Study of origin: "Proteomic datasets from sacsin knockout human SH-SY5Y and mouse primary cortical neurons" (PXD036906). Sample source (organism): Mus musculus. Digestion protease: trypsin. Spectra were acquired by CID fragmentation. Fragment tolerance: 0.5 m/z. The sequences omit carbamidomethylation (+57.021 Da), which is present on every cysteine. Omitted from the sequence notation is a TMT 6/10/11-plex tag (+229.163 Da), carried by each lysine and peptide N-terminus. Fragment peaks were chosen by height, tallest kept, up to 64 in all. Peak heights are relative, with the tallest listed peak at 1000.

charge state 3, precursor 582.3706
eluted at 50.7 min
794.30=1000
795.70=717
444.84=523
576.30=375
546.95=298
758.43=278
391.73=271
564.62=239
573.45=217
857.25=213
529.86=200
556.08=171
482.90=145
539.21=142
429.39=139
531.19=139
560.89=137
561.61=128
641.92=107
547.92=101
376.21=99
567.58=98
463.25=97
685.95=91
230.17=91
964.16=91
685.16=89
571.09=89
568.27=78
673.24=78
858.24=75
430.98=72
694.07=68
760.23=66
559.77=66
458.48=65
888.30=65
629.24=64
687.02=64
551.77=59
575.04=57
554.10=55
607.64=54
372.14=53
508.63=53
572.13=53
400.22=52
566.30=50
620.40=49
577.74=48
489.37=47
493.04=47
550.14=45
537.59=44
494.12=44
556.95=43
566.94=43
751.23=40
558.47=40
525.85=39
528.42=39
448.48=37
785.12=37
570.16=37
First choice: GLMKPPSLSK
Match confidence: 99%
Calculated mass: 1744.0889 Da | Bond coverage: 6 of 9 | From protein: Glutaminyl-peptide cyclotransferase-like protein (Qpctl, Q8BH73) | Location: 17-26 | Protein's organism: Mus musculus | Measured neutral mass: 1744.090 Da | Order not fixed by the main ion series: G1-L2, P5-S7
Interpreted peaks: y1 at 376.21, b2 at 400.22, y6++ at 429.39, b4++ at 444.84, y2 at 463.25, b3 at 531.19, y3 at 576.30, b8++ at 641.92, y8++ at 673.24, b9++ at 685.16